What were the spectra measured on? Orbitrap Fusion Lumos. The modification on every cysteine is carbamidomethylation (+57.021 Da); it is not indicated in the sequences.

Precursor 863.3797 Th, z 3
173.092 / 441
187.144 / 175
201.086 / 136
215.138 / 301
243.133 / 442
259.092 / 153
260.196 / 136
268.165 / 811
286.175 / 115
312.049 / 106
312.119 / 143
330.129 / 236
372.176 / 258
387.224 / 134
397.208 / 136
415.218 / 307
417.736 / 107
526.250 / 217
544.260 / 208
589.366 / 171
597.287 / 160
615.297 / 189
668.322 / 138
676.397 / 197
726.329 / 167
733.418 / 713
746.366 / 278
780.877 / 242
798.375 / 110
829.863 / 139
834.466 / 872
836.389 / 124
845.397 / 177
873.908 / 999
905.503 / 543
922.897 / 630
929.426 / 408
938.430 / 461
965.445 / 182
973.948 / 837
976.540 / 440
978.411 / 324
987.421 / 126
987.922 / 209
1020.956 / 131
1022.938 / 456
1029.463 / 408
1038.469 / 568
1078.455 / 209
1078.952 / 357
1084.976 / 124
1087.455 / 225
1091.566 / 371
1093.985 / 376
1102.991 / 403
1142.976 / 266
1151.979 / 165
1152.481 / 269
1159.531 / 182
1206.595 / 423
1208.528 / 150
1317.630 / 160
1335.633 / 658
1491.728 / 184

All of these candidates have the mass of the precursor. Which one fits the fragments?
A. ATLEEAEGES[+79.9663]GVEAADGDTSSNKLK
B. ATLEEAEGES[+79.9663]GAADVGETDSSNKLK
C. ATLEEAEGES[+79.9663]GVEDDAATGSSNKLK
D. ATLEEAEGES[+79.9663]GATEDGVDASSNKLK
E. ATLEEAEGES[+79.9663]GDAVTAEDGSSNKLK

(C)
In terms of matched b and y ions, the counts are 20 for A, 17 for B, 26 for C, 17 for D and 18 for E.

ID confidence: very strong, 99%
Fragment assignments:
ion	m/z
y18-H3PO4++	873.908
y8	834.466
y20-H3PO4++	973.948
b3-H2O	268.165
y7	733.418
y13	1335.633
y18++	922.897
y21-H3PO4++	1038.469
y9	905.503
y19-H3PO4++	938.430
y20++	1022.938
internal-LE	243.133
b2	173.092
y10	976.540
y12	1206.595
y22-H3PO4++	1102.991
y11	1091.566
y21-NH3++	1078.952
y19-H2O++	978.411
b4	415.218
internal-TL	215.138
y15++	746.366
y22++ M+1	1152.481
y22-H2O++	1142.976
internal-LEE	372.176
y16-H3PO4++	780.877
internal-EEA	330.129
y21++	1087.455
b5-H2O	526.250
y19++ M+1	987.922
y21-H2O++	1078.455
b5	544.260
y6	676.397
b6	615.297
y15	1491.728
y23-H3PO4++	1159.531
y17-H3PO4++	845.397
internal-TL-CO	187.144
y5	589.366
b7-H2O	726.329
y22++	1151.979
b6-H2O	597.287
y13-H2O	1317.630
internal-EE	259.092
y23++	1208.528
internal-EEA-H2O	312.119
y16++	829.863
y13++	668.322
b4-H2O	397.208
y2	260.196
internal-EA	201.086
a4	387.224
y19++	987.421
b3	286.175
y8++	417.736